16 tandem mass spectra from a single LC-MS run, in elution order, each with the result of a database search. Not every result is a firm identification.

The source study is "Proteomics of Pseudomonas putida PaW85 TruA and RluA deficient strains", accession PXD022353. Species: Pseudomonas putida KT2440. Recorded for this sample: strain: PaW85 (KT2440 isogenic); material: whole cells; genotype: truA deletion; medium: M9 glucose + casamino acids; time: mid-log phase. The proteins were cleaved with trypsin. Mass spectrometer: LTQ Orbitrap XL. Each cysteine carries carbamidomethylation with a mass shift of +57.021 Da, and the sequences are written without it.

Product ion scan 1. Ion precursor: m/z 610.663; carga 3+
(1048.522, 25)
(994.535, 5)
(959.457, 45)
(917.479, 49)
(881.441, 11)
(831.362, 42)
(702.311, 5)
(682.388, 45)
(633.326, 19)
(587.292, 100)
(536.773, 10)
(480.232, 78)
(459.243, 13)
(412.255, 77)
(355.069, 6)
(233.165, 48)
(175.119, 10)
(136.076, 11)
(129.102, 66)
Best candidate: AAIEHPVQAMVAGAAPPAK as its M+1 isotope [0.60]
Matched peaks:
- y1-H2O, 129.10
- y4, 412.26
- b9++, 459.24
- y8, 682.39
- b9, 917.48
- b10, 1048.52

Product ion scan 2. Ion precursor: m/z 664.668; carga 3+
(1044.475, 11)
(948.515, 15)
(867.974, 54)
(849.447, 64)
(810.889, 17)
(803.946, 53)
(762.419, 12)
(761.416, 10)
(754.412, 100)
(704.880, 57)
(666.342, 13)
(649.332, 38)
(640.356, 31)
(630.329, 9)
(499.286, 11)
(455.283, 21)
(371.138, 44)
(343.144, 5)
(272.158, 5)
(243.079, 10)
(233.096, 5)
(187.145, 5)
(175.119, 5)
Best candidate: N[Deamidated]GKVVMGGDGQVSLGNTVMK [0.85]
Theoretical neutral mass: 1990.9816 Da | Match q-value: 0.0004 | From protein: ATP-dependent protease subunit HslV (hslV, Q88D28)
Matched peaks:
- b5, 499.29
- b6, 630.33
- y6, 649.33
- y7, 762.42
- y8, 849.45
- y9, 948.52
- b11, 1044.48

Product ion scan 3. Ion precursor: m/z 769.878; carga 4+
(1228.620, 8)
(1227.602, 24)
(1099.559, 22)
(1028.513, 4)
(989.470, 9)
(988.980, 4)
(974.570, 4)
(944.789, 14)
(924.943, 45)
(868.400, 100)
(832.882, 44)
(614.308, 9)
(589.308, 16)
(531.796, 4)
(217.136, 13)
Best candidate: LMAIREANEAQIAEGADDDRFPVYPQR as its M+1 isotope [0.90]
Theoretical neutral mass: 3074.4880 Da | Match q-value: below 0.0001 | From protein: Acetolactate synthase (PP_1157, Q877U6)
Matched peaks:
- a2, 217.14
- y8++, 531.80
- y9++, 589.31
- b11++, 614.31
- y14++, 832.88
- y15++, 868.40
- y16++, 924.94
- y17++, 988.98
- b9, 1028.51
- b10, 1099.56
- b11, 1227.60

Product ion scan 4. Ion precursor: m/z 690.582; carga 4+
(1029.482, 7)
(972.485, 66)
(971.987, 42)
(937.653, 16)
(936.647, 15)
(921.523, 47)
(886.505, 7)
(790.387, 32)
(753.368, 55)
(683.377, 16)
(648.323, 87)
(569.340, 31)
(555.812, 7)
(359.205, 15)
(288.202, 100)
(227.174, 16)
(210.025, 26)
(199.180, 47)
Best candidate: ADWQSLDPEAAREAEKYDNPIPSR as its M+1 isotope [0.90]
Theoretical neutral mass: 2757.2994 Da | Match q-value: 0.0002 | From protein: Ribonuclease R (rnr, Q88DE6)
Matched peaks:
- y3, 359.21
- y5, 569.34
- y17+++, 648.32
- y6, 683.38
- y20+++, 753.37
- y17++, 971.99
- y17++ isotope, 972.49
- y18++, 1029.48

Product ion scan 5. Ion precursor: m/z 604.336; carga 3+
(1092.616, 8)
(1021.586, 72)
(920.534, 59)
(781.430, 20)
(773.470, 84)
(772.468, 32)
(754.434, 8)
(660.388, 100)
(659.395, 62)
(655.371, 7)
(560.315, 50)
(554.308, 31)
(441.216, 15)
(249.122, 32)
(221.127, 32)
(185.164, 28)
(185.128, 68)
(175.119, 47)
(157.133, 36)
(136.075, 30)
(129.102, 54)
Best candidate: KQAVIDVFQQVLHER as its M+1 isotope [0.90]
Theoretical neutral mass: 1808.9897 Da | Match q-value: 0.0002 | From protein: histidine kinase (PP_1013, Q88P40)
Matched peaks:
- y1, 175.12
- y3, 441.22
- y4, 554.31
- b6, 655.37
- b7, 754.43
- y6, 781.43

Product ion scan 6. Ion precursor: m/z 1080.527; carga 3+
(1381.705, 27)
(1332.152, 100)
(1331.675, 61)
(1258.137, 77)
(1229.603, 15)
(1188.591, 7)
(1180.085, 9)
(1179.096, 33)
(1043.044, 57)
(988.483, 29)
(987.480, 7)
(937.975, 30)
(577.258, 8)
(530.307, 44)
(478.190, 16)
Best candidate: AGGYEVFGTGSQPLPAADYRQVDLTDGQGLR as its M+1 isotope [0.90]
Theoretical neutral mass: 3237.5691 Da | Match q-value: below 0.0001 | From protein: Oxidoreductase Rmd (rmd, Q88LX7)
Matched peaks:
- b5, 478.19
- y5, 530.31
- b6, 577.26
- y17++, 937.98
- y19++, 1043.04
- y22++, 1179.10
- y23++, 1229.60
- y24++, 1258.14
- y25++, 1331.68

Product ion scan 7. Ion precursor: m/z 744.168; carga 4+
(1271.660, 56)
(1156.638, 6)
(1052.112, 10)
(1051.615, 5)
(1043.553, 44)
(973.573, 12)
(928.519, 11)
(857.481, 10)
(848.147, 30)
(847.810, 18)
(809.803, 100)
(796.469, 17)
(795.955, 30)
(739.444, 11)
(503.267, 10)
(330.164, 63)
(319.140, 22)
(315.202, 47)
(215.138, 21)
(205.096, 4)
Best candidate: GFNLNPDLGVNLKPMLRPVLKPATPDR as its M+1 isotope [0.85]
Theoretical neutral mass: 2971.6430 Da | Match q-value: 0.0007 | From protein: P-loop guanosine triphosphatase-dependent zinc chaperone (zinU, Q88E29)
Matched peaks:
- b2, 205.10
- b3, 319.14
- y14++, 795.96
- y22+++, 809.80
- y23+++, 847.81
- y23+++ isotope, 848.15
- y17++, 973.57
- y19++, 1051.62
- y19++ isotope, 1052.11

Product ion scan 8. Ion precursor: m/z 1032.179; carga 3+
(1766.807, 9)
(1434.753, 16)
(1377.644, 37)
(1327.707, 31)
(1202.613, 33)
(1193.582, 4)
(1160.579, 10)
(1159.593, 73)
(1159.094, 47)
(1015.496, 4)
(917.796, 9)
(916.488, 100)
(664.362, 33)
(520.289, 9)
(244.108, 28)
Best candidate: GWFDALSPGEHAQAAVEPGDNKLSAADLVK as its M+1 isotope [0.60]
Matched peaks:
- b2, 244.11
- y13++, 664.36
- y23++, 1159.09
- y23++ isotope, 1159.59
- y24-H2O++, 1193.58
- y24++, 1202.61
- y13, 1327.71
- b17, 1766.81

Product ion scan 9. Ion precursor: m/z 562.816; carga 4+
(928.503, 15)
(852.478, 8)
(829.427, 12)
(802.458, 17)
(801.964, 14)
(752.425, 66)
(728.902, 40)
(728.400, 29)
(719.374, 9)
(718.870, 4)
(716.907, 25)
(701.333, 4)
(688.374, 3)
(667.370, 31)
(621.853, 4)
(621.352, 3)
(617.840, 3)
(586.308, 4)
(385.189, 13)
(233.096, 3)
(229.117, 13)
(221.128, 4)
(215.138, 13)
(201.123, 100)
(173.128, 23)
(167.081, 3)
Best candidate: EMGILTVAVVTRPFPFEGRK as its M+1 isotope [0.90]
Theoretical neutral mass: 2246.2245 Da | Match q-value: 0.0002 | From protein: Cell division protein FtsZ (ftsZ, Q59692)
Matched peaks:
- a2, 233.10
- y10++, 617.84
- y11++, 667.37
- y12++, 716.91
- y13++, 752.43
- y14++, 801.96
- y15++, 852.48

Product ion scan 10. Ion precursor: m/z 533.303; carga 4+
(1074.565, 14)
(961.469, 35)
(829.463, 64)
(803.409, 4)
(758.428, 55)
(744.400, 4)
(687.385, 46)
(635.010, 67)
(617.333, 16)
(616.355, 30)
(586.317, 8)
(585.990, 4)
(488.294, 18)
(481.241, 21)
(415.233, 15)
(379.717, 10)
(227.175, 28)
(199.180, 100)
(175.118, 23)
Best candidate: LLFTDRLEQALAAAQANKR as its M+1 isotope [0.90]
Theoretical neutral mass: 2128.1753 Da | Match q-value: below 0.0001 | From protein: cyclic-guanylate-specific phosphodiesterase (PP_0218, Q88RB5)
Matched peaks:
- y1, 175.12
- a2, 199.18
- b2, 227.18
- y7++, 379.72
- y8++, 415.23
- y4, 488.29
- y16+++, 585.99
- y5, 616.36
- y17+++, 635.01
- y6, 687.39
- y7, 758.43
- y8, 829.46

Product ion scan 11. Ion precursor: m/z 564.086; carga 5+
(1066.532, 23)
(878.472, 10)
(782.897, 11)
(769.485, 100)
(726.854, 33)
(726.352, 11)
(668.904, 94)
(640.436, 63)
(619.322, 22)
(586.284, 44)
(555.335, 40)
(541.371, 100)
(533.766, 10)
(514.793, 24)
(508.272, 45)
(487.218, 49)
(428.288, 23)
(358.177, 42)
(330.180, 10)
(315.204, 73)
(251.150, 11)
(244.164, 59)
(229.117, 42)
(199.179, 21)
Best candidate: IIGDFIEAGATYITFHPEATQHIDR as its M+1 isotope [0.60]
Matched peaks:
- a2, 199.18
- y9++, 533.77
- y12++, 726.35
- y12++ isotope, 726.85
- y13++, 782.90
- y9, 1066.53

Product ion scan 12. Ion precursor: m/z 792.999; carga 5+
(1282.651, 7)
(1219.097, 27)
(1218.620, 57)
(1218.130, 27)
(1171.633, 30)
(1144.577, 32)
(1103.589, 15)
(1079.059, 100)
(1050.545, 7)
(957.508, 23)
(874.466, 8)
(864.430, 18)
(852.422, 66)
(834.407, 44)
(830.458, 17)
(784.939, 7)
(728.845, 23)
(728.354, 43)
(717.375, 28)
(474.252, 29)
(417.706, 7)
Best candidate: HLAVASDGTIAACQQFMGDADETAELLAIKRPGEPFK as its M+3 isotope [0.60]
Matched peaks:
- b9-H2O++, 417.71
- b10-H2O++, 474.25
- y7, 830.46
- b9-H2O, 834.41
- b9, 852.42
- y17++, 957.51
- y19++, 1050.55
- y20++, 1079.06
- y21++, 1144.58
- y22++, 1218.13

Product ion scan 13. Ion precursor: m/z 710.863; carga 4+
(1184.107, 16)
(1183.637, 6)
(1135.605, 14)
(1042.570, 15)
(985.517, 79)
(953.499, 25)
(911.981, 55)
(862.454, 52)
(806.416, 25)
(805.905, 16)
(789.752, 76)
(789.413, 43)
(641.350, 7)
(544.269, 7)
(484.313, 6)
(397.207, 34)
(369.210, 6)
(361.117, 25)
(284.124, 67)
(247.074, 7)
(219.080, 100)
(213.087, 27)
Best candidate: DMGGLPDALFVIDVDHERIAITEANK as its M+1 isotope [0.90]
Theoretical neutral mass: 2838.4222 Da | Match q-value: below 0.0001 | From protein: Small ribosomal subunit protein uS2 (rpsB, Q88MI0)
Matched peaks:
- int. PD, 213.09
- a2, 219.08
- b2, 247.07
- int. PDA, 284.12
- b4, 361.12
- int. LPDA, 397.21
- y5-H2O, 544.27
- y11++, 641.35
- y21+++, 789.41
- y21+++ isotope, 789.75
- y14++, 805.91
- y15++, 862.45
- y16++, 911.98
- y17++, 985.52
- y21++, 1183.64

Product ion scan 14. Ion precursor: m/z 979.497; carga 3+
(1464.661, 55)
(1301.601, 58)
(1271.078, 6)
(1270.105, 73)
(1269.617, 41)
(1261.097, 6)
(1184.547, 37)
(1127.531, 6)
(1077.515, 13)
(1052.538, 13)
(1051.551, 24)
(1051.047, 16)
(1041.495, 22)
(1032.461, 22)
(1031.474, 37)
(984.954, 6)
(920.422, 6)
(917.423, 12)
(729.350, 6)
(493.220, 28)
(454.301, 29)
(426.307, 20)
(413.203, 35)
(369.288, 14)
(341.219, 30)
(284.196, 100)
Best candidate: LGIIGINTALEFDIYGNVNSTHVCGTR as its M+2 isotope [0.70]; or LGIIGINTALEFDLYGNVNSTHVCGTR as its M+2 isotope [0.25]
The I/L forms fit the peaks equally well.
Matched peaks (best match):
- b3, 284.20
- int. GIIG, 341.22
- a5, 426.31
- b5, 454.30
- y4, 493.22
- y6, 729.35
- y8, 917.42
- y16++, 920.42
- y17++, 984.95
- y9, 1031.47
- y18++, 1041.50
- y20++, 1127.53
- y21++, 1184.55
- y23-NH3++, 1261.10
- y23++, 1269.62
- y12, 1301.60
- y13, 1464.66

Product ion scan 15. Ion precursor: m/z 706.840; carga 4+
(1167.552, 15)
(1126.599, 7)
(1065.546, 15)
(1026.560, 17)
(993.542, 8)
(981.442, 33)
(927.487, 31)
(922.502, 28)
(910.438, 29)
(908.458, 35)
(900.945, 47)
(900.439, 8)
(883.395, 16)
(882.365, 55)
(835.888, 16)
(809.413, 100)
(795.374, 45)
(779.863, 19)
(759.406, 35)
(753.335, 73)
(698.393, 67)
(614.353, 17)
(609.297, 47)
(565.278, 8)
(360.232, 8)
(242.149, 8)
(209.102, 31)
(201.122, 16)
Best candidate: EGVITVEEGSGLENELSVVEGMQFDR as its M+1 isotope [0.60]
Matched peaks:
- y4, 565.28
- y6, 753.34
- y7, 882.37
- y8, 981.44
- y10, 1167.55

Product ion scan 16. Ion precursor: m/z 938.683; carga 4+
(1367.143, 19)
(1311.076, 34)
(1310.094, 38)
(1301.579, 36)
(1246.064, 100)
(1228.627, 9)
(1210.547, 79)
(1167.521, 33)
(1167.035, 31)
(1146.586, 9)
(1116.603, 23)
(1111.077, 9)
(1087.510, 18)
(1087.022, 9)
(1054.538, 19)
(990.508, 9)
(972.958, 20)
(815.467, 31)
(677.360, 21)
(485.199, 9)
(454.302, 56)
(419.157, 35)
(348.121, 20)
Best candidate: SM[Oxidation]EAVSYYAIQASCDLADERGAYQTFEGSLWSK as its M+2 isotope [0.55]; or SM[Oxidation]EAVSYYAIQASCDLADERGAYETFQGSLWSK as its M+2 isotope [0.35]
The evidence is split between these peptides.
Matched peaks (best match):
- int. M[Oxidation]EA, 348.12
- y6, 677.36
- y17++, 972.96
- y9, 1054.54
- y19++, 1087.02
- y20++, 1167.04
- b21++, 1167.52
- y21++, 1210.55
- y22++, 1246.06
- y23-NH3++, 1301.58
- y23++, 1310.09